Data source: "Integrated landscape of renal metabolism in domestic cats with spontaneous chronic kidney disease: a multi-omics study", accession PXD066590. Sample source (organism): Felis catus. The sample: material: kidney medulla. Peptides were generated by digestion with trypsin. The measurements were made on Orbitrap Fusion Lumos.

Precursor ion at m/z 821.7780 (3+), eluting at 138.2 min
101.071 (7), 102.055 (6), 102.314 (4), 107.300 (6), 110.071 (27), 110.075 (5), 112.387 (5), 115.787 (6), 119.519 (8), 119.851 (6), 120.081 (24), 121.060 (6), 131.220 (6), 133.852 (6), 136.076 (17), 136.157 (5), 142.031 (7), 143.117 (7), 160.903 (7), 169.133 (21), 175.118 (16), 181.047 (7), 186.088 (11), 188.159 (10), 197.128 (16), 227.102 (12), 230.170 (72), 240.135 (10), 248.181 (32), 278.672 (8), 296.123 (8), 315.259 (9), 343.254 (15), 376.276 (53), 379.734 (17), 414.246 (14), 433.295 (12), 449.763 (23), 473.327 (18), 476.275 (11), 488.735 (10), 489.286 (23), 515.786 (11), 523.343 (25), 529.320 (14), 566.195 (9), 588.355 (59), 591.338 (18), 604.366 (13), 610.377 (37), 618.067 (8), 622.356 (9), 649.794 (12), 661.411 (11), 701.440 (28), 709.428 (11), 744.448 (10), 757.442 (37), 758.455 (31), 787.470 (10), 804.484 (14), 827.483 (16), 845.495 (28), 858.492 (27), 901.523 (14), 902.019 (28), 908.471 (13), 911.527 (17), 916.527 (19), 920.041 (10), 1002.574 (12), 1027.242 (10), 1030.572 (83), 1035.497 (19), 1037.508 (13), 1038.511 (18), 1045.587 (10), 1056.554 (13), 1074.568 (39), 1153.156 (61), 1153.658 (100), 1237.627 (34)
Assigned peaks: 376.276: y1 +K[TMT6plex]; 523.343: y2 +F; 610.377: y3 +S; 757.442: y4 +F; 858.492: y5 +T; 1074.568: y7 +SE; 1237.627: y8 +Y; 489.286: b3 +[TMT6plex]-TSA; 588.355: b4 +V; 701.440: b5 +L; 758.455: b6 +G; 845.495: b7 +S; 916.527: b8 +A; 1030.572: b9 +N; 1056.554: y7-H2O; 827.483: b7-H2O; 1002.574: a9; 102.055: E immonium; 120.081: F immonium; 136.076: Y immonium; 230.170: whole tag
Peptide matches:
1) [TMT6plex]-TSAVLGSANPVYSETFSFK[TMT6plex] (prob. 0.99)
Modified residues: a TMT 6/10/11-plex tag on the N-terminus and a TMT 6/10/11-plex tag on K19; Chemical formula: C107[13C]8H177N23[15N]2O34; Calculated mass: 2462.3099 Da; Cleavages seen: 14 of 18; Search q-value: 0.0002; Source protein: C2 domain-containing protein (LOC101090552, A0ABI7WNX7); Position in protein: 328-346